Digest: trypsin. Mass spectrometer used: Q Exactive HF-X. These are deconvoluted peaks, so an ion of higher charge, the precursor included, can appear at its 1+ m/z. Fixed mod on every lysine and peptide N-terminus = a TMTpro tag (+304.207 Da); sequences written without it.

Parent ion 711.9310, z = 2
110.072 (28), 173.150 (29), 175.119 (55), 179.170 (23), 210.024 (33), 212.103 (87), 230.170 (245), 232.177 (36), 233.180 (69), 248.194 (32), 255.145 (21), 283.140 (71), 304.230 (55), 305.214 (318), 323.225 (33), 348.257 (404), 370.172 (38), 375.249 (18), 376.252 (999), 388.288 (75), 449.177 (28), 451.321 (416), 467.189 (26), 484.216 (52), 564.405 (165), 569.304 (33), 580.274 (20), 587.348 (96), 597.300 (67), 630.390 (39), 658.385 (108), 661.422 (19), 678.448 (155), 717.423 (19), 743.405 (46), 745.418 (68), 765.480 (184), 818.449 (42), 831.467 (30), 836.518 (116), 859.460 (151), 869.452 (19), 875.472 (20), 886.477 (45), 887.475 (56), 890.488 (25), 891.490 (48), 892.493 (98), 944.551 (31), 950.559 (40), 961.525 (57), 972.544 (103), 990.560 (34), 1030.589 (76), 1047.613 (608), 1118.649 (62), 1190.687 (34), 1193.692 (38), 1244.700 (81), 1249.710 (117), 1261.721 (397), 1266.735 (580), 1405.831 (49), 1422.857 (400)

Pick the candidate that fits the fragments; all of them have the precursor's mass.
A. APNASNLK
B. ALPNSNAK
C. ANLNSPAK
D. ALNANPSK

A; APNASNLK. Ion matches (b and y): 13 for A, 4 for B, 5 for C and 4 for D.

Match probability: 0.99
Matched peaks: y1 = 451.321, y2 = 564.405, y3 = 678.448, y4 = 765.480, y5 = 836.518, y6 = 950.559, y7 = 1047.613, b1 = 376.252, b3 = 587.348, b4 = 658.385, b5 = 745.418, b6 = 859.460, b7 = 972.544, y3-NH3 = 661.422, y7-NH3 = 1030.589, a1 = 348.257, a4 = 630.390, a5 = 717.423, a6 = 831.467, a7 = 944.551, precursor = 1422.857, int PN = 212.103, int PNA = 283.140, int PNAS = 370.172, int PNASN = 484.216, int PNASNL = 597.300, whole tag = 305.214